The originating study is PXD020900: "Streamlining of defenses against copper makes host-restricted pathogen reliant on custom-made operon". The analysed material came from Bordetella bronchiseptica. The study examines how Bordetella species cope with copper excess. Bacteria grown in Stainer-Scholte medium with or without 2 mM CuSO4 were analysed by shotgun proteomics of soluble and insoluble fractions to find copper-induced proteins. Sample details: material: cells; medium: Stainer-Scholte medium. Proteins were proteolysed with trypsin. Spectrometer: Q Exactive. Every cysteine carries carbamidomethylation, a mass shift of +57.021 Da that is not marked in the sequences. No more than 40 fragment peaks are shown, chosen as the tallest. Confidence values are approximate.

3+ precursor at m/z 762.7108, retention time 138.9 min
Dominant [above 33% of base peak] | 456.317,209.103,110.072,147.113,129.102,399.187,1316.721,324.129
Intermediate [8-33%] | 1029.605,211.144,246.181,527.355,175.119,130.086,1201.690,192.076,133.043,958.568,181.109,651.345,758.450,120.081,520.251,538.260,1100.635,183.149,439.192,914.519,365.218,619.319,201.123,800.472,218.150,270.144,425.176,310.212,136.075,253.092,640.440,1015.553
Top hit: AEHTVISNASCTTNCLAPLVK 98%
Calculated mass: 2285.1144 Da; Precursor mass error: -1.7 ppm; Matched intensity: 47%; Backbone bonds with an ion: 11 of 20; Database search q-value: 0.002; Source protein: Glyceraldehyde-3-phosphate dehydrogenase (gap, A0ABR4R983); Taxon: Bordetella bronchiseptica; Observed mass: 2285.111 Da; Order not shown by the fragments: A1-T4, S7-T12, P18-L19
Peak identities:
y4	456.317
imm H	110.072
y1	147.113
y1-H2O	129.102
y2	246.181
y5	527.355
y1-NH3	130.086
imm C(cam)	133.043
b6	651.345
b5-H2O	520.251
b5	538.260
b4	439.192
y8	914.519
y7	800.472
internal PLV	310.212
y6	640.440
y9	1015.553